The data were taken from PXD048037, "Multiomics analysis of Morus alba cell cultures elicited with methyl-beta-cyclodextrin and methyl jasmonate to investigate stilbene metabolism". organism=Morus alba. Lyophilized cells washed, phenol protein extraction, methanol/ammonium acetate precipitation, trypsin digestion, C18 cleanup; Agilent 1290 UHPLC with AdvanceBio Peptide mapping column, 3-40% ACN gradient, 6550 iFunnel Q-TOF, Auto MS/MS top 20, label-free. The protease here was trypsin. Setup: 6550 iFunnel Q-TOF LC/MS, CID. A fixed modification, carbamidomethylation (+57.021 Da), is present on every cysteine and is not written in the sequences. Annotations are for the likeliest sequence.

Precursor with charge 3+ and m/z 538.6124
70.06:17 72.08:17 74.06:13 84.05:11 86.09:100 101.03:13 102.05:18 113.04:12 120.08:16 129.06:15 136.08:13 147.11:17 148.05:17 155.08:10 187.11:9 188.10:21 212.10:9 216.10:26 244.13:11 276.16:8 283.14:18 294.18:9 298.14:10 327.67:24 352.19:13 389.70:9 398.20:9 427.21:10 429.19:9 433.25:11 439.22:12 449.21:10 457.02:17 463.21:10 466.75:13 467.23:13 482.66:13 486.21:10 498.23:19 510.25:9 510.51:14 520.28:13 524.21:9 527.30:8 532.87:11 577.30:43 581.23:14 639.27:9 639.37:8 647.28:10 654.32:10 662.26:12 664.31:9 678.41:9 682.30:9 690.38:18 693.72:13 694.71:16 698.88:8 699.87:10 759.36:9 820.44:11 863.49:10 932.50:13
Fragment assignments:
y1	147.11
y1++	74.06
y2	294.18
y4	520.28
y5	577.30
y6	690.38
y8	932.50
y13++	699.87
b2	216.10
b5	498.23
b7	682.30
b7-H2O	664.31
a2	188.10
a7	654.32
int NPA	283.14
immonium P	70.06
immonium L/I	86.09
immonium E	102.05
immonium F	120.08
Candidate: TNPANPSIELGPEFK - 99%
Mods: none
Share of listed intensity explained: 44%
Bonds covered: 8 of 14
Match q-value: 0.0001
Source protein: UTP--glucose-1-phosphate uridylyltransferase (L484_007784, W9S3E1)